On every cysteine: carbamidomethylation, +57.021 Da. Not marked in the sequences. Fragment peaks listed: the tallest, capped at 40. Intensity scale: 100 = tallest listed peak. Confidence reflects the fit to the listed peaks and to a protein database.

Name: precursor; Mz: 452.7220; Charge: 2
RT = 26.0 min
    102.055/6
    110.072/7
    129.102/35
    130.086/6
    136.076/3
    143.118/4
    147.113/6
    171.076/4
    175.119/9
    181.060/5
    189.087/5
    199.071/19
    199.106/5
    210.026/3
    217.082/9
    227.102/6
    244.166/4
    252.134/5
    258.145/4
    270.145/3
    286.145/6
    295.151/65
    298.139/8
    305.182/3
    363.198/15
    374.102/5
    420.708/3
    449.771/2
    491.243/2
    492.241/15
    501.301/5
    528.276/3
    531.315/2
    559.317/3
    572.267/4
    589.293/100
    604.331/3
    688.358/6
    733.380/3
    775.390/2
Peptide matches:
  ESVPETSR (secure, 98%)
Modified residues: none; Share of listed intensity explained: 69%; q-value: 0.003; Residues whose order the peaks leave open: T6-S7
Identified fragments: 175.119 y1 | 363.198 y3 | 492.241 y4 | 589.293 y5 | 295.151 y5^2 | 688.358 y6 | 775.390 y7 | 217.082 b2 | 572.267 y5-17 | 286.145 y5-18^2 | 199.071 b2-18 | 298.139 b3-18 | 102.055 a1 | 189.087 a2 | 199.106 PE-28 internal | 227.102 PE internal

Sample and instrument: The sample analysed here came from Mus musculus. Experimental condition: genotype: wild type; material: forebrain; extract: integral membrane fraction (carbonate-extracted); time: adult. Digestion of the proteins employed trypsin.